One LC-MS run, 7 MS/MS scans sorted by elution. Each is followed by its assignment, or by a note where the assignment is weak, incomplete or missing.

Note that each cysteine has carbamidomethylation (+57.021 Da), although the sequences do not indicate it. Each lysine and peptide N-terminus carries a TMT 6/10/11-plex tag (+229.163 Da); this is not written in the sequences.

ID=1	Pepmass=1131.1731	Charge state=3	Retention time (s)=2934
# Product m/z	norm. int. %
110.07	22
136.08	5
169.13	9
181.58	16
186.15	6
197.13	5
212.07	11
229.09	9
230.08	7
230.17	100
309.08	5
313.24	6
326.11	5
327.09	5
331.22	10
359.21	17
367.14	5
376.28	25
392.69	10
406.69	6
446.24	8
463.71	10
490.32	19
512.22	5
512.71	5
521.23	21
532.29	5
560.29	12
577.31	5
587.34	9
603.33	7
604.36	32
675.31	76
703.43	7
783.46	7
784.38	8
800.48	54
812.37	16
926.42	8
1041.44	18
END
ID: ESNDHNDYNDNNDNNNNMNIPVNNK isolated at M+1
Match confidence: fairly high, 85%
Source protein: Uncharacterized protein (PF3D7_1132400, Q8II41)
Residues: 495-519
Measured neutral mass: 3390.497 Da (M+1 peak)
Marked peaks: {"imm H": 110.07, "imm Y": 136.08, "internal-PV-28": 169.13, "internal-PV": 197.13, "internal-NN": 229.09, "internal-ND": 230.08, "whole tag": 230.17, "a1": 331.22, "b1": 359.21, "internal-NDH": 367.14, "y1": 376.28, "b5^2": 406.69, "b2": 446.24, "b6^2": 463.71, "y2": 490.32, "b7-18^2": 512.22, "b7-17^2": 512.71, "b7^2": 521.23, "a3": 532.29, "b3": 560.29, "y3-17": 587.34, "y3": 604.36, "b4": 675.31, "y4": 703.43, "y5-17": 783.46, "a5": 784.38, "y5": 800.48, "b5": 812.37, "b6": 926.42, "b7": 1041.44}

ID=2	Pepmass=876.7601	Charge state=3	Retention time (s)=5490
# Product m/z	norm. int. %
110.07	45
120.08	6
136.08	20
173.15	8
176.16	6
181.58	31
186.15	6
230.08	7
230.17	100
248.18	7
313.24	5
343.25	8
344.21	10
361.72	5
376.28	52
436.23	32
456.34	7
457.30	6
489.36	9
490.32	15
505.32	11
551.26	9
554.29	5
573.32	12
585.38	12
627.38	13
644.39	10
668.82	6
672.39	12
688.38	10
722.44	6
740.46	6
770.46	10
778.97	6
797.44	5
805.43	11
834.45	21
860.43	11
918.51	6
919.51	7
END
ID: IIEHEGTDDNY[+79.9663]ILGNEEK isolated at M+1
Match confidence: medium, 70%
Runners-up: IIEHEGT[+79.9663]DDNYILGNEEK isolated at M+1 (very low, 15%)
Source protein: Uncharacterized protein (PF3D7_1026600, Q8IJD6)
Residues: 390-407
Measured neutral mass: 2627.258 Da (M+1 peak)
Marked peaks for the leading candidate: {"imm H": 110.07, "imm Y": 136.08, "whole tag": 230.17, "b1": 343.25, "b4^2": 361.72, "y1": 376.28, "b2": 456.34, "y2": 505.32, "b3": 585.38, "b4": 722.44, "y5": 805.43, "y6": 918.51, "y6 iso1": 919.51}

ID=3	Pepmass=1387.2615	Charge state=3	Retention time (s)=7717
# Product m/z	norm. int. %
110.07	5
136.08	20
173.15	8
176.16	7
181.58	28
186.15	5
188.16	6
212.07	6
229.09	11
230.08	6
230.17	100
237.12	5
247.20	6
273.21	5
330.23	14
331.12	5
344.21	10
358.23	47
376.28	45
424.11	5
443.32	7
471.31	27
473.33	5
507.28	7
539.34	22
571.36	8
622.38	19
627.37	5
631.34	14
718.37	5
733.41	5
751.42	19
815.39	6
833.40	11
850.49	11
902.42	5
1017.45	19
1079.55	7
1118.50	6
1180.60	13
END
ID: QICSDS[+79.9663]DTYTYNNMNNNDVENITNDVEM[+15.9949]YK isolated at M+1
Match confidence: medium, 65%
Runners-up: QICSDSDT[+79.9663]YTYNNMNNNDVENITNDVEM[+15.9949]YK isolated at M+1 (very low, 5%); QICSDSDTY[+79.9663]TYNNMNNNDVENITNDVEM[+15.9949]YK isolated at M+1 (very low, 5%)
Measured neutral mass: 4158.763 Da (M+1 peak)
Marked peaks for the leading candidate: {"imm Y": 136.08, "internal-NN": 229.09, "internal-ND": 230.08, "whole tag": 230.17, "a1": 330.23, "internal-TND": 331.12, "b1": 358.23, "y1": 376.28, "a2": 443.32, "b2": 471.31, "y2": 539.34, "y3-64": 622.38, "b3": 631.34, "b4": 718.37, "y4-64": 751.42, "b5-18": 815.39, "b5": 833.40, "y5-64": 850.49, "b6-98": 902.42, "b7-98": 1017.45, "y7-64": 1079.55, "b8-98": 1118.50, "y8-64": 1180.60}

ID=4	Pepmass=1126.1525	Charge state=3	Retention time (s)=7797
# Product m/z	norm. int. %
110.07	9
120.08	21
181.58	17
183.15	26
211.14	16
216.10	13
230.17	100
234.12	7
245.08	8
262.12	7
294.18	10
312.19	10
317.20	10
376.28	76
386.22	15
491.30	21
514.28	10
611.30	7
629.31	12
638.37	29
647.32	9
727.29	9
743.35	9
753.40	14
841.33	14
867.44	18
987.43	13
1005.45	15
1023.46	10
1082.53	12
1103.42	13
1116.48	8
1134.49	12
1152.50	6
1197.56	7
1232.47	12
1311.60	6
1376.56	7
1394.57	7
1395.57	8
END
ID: SS[+79.9663]QDNFDEMEPLTNFNDSQNDFDK isolated at M+1
Match confidence: fairly high, 95%
Source protein: CID domain-containing protein (PF3D7_1140800, Q8IHV7)
Residues: 276-299
Measured neutral mass: 3375.436 Da (M+1 peak)
Marked peaks: {"imm F": 120.08, "internal-PL-28": 183.15, "internal-PL": 211.14, "internal-TN": 216.10, "whole tag": 230.17, "internal-NF-28": 234.12, "internal-DE": 245.08, "internal-NF": 262.12, "internal-PLT-18": 294.18, "internal-PLT": 312.19, "b1": 317.20, "y1": 376.28, "b2-98": 386.22, "y2": 491.30, "b3-98": 514.28, "b4-98": 629.31, "y3": 638.37, "b4": 727.29, "b5-98": 743.35, "y4": 753.40, "b5": 841.33, "y5": 867.44, "b7-98": 1005.45, "y7": 1082.53, "b7": 1103.42, "b8-98": 1134.49, "y8": 1197.56, "b8": 1232.47, "y9": 1311.60, "b10-98": 1394.57, "b10-98 iso1": 1395.57}

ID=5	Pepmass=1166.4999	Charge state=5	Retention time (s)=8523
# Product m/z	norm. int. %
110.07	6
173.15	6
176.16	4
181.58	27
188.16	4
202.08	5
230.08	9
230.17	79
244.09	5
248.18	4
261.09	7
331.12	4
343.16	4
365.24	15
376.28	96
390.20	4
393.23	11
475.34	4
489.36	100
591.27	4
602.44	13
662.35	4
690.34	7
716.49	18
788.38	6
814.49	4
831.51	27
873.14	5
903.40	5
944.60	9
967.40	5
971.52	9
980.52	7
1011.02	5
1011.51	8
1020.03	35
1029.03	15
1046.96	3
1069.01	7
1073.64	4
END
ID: unknown
Measured neutral mass: 5827.463 Da

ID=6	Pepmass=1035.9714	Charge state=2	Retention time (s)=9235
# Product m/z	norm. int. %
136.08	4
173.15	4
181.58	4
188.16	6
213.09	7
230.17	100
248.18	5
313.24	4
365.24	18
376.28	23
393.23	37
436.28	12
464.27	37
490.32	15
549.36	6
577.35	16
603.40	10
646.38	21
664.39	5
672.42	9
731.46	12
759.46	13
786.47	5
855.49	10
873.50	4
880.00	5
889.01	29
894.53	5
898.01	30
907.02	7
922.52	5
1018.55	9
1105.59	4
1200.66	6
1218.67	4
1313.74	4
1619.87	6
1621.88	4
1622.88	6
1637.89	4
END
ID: YALS[+79.9663]LYS[+79.9663]NS[+79.9663]LNK
Match confidence: low, 50%
Runners-up: YALS[+79.9663]LY[+79.9663]SNS[+79.9663]LNK (very low, 30%); YALSLY[+79.9663]S[+79.9663]NS[+79.9663]LNK (very low, 5%)
Source protein: Bifunctional glucose-6-phosphate 1-dehydrogenase/6-phosphogluconolactonase (GluPho, Q8IKU0)
Residues: 324-335
Measured neutral mass: 2069.928 Da
Marked peaks for the leading candidate: {"imm Y": 136.08, "whole tag": 230.17, "a1": 365.24, "y1": 376.28, "b1": 393.23, "a2": 436.28, "b2": 464.27, "y2": 490.32, "a3": 549.36, "b3": 577.35, "y3": 603.40, "b4-98": 646.38, "y4-98": 672.42, "b5-98": 759.46, "y5-98": 786.47, "b6-98": 922.52}

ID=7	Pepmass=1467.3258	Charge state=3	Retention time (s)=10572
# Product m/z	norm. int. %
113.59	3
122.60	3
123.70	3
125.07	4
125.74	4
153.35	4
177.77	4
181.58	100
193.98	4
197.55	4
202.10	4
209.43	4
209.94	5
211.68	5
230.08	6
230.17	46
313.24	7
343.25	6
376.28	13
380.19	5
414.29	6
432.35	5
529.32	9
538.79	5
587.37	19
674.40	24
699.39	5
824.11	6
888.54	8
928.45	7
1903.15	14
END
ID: IADS[+79.9663]TNDNNS[+79.9663]ELNSS[+79.9663]IQINDNVNDDINITISPNK
Match confidence: very low, 15%
Runners-up: IADS[+79.9663]TNDNNSELNS[+79.9663]S[+79.9663]IQINDNVNDDINITISPNK (very low, 15%); IADS[+79.9663]TNDNNS[+79.9663]ELNS[+79.9663]SIQINDNVNDDINITISPNK (very low, 15%); IADST[+79.9663]NDNNS[+79.9663]ELNSS[+79.9663]IQINDNVNDDINITISPNK (very low, 10%)
Measured neutral mass: 4398.956 Da
Marked peaks for the leading candidate: {"whole tag": 230.17, "b1": 343.25, "y1": 376.28, "b2": 414.29, "b3": 529.32, "y3": 587.37, "y4": 674.40, "b5-98": 699.39, "y6": 888.54, "b7-98": 928.45}

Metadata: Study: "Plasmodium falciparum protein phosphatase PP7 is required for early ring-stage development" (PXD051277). Sample species: Plasmodium falciparum 3D7. Recorded for this sample: strain: 3D7 DiCre PP7-HA:loxP; material: schizonts (saponin-lysed parasite pellet); medium: RPMI 1640 with Albumax II in human erythrocytes; extract: SMOAC phosphopeptide enrichment, basic reversed-phase fractionation; tmt channels: vehicle (DMSO) vs rapamycin-induced PP7 disruption, 5 each; fraction: fraction 4. Digestion was done with trypsin. Fragment spectra were generated by HCD and measured on Orbitrap Eclipse.